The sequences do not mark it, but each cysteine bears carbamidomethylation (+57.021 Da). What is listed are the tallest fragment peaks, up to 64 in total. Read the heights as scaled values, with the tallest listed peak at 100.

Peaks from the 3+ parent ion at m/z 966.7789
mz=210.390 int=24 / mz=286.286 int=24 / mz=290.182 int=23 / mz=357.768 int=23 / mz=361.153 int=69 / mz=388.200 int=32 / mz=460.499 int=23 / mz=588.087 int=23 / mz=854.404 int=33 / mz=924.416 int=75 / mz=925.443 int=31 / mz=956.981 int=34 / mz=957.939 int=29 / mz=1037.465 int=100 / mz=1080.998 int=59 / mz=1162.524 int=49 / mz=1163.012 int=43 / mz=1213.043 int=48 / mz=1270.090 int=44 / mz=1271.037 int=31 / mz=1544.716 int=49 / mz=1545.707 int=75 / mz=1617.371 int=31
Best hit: TMQITYSPEPGETKSEAEDEAEKAEK
Probability: 60%
Runners-up: another sequence or form, probability 40%
Neutral mass: 2897.315 Da
Interpreted peaks:
  361.153 b3
  924.416 y17++
  1037.465 y19++
  1080.998 y20++
  1162.524 y21++
  1213.043 y22++
  1545.707 b14-H2O

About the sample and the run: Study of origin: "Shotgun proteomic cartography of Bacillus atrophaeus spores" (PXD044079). The biological material was derived from Bacillus atrophaeus ATCC 9372. The enzyme used for digestion was trypsin. Acquisition was done on Q Exactive HF.